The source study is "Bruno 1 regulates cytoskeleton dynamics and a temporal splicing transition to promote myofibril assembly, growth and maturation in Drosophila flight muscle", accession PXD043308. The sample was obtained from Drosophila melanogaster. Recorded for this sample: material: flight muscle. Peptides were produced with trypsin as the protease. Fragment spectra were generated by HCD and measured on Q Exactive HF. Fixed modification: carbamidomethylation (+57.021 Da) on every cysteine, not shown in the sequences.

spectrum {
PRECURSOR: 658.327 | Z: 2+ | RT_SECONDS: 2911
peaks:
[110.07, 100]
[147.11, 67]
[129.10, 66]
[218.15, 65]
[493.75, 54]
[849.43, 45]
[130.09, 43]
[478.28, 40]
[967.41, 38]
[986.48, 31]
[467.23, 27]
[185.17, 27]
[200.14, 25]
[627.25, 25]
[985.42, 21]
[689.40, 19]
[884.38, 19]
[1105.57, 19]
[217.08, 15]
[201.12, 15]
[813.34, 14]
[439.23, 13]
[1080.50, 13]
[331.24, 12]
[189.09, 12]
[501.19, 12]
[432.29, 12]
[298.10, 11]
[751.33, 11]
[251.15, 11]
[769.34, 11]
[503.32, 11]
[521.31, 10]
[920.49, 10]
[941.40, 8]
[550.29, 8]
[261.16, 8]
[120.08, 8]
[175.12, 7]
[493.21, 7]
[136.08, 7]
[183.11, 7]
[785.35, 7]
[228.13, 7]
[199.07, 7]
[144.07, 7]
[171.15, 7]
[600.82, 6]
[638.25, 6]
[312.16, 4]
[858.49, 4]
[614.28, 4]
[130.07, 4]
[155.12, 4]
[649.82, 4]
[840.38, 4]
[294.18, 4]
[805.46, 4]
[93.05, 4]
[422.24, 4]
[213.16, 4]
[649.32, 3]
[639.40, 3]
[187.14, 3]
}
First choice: N(+0.98)TLHCWATIAK
Match probability: 99%
Formula: C58H90N16O17S | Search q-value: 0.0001 | Protein: ADP,ATP carrier protein (sesB, Q26365) | Taxon: Drosophila melanogaster
Peak labels: 110.07 imm(H) | 129.10 y1-18 | 130.09 y1-17 | 147.11 y1 | 189.09 a2 | 199.07 b2-18 | 200.14 y2-18 | 201.12 y2-17 | 217.08 b2 | 218.15 y2 | 251.15 internal LH | 298.10 internal HC | 312.16 b3-18 | 331.24 y3 | 432.29 y4 | 439.23 a4 | 467.23 b4 | 493.21 b8^2 | 493.75 y8^2 | 503.32 y5 | 550.29 y9^2 | 600.82 y10^2 | 627.25 b5 | 649.32 p-18^2 | 649.82 p-17^2 | 689.40 y6 | 785.35 a6 | 813.34 b6 | 849.43 y7 | 884.38 b7 | 967.41 b8-18 | 985.42 b8 | 986.48 y8 | 1080.50 b9-18